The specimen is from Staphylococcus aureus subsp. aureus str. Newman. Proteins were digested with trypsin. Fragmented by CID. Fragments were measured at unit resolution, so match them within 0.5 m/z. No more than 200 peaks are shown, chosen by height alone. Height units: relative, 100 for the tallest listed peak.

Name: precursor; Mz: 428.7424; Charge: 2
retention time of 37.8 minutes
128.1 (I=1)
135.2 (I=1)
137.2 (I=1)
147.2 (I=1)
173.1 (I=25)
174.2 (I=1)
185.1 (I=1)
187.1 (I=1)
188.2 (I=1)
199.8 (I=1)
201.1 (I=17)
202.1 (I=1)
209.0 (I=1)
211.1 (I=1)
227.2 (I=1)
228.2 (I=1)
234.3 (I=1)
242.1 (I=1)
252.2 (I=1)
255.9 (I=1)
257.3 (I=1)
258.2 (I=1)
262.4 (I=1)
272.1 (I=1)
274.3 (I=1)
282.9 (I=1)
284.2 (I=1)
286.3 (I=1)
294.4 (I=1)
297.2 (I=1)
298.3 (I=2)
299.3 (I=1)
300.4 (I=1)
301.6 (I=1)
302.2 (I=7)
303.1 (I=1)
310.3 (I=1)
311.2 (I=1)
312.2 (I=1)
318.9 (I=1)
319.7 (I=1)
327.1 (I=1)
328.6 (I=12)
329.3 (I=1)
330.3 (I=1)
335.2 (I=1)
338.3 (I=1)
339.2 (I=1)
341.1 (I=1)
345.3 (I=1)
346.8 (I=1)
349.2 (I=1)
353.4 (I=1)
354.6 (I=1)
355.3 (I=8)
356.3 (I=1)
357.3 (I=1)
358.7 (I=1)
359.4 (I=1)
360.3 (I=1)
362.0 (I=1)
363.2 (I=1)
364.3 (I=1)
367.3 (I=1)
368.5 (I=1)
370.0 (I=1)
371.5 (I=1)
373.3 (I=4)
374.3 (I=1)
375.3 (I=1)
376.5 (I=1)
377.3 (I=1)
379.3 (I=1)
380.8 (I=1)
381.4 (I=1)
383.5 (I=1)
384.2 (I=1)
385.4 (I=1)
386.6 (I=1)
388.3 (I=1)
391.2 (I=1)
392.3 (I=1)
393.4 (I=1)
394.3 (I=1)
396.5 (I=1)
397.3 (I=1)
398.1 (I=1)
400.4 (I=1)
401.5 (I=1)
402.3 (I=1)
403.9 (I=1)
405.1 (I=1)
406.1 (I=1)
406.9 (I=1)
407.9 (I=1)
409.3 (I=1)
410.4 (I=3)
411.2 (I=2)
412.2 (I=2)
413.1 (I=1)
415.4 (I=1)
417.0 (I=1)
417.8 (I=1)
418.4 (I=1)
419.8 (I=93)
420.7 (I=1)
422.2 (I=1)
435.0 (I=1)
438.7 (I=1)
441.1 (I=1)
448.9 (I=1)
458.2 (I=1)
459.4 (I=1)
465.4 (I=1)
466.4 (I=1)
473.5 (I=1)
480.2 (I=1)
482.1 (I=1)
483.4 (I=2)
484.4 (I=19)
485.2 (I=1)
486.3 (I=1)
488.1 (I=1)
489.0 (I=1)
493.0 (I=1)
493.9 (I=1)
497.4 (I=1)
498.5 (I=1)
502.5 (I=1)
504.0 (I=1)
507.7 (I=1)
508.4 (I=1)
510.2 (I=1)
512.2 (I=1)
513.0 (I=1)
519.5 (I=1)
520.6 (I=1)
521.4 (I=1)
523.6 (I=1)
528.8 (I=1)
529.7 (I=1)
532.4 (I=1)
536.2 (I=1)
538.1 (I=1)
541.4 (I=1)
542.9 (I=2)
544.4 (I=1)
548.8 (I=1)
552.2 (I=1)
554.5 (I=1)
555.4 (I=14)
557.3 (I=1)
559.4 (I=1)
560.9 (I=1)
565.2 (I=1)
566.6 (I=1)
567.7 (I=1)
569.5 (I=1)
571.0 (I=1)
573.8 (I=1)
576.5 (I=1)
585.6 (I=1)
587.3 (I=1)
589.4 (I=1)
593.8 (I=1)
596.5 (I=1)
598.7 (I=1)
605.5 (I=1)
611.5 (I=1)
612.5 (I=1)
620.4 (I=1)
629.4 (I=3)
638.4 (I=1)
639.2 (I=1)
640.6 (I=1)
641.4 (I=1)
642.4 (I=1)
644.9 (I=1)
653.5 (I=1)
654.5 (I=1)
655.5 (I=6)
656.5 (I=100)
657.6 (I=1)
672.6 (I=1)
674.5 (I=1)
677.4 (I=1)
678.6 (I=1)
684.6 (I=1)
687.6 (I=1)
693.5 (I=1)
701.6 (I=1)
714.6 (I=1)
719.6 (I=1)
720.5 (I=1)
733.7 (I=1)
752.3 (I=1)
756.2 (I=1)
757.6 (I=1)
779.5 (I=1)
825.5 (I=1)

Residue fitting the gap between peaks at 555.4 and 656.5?
Between the peaks lies a gap of 101.1, matching threonine (T), for which the residue mass is 101.0.

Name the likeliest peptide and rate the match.
SITAGELR[Label:13C(6)15N(4)]
How sure: almost certain

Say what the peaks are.
298.3 y2+; 484.4 y4+; 555.4 y5+; 656.5 y6+; 328.6 y6++; 201.1 b2+; 302.2 b3+; 373.3 b4+; 410.4 y3-NH3+; 355.3 b4-H2O+; 655.5 b7-NH3+; 173.1 a2+; 419.8 prec-H2O++; 356.3 b4-H2O+ isotope; 374.3 b4+ isotope; 485.2 y4+ isotope; 657.6 y6+ isotope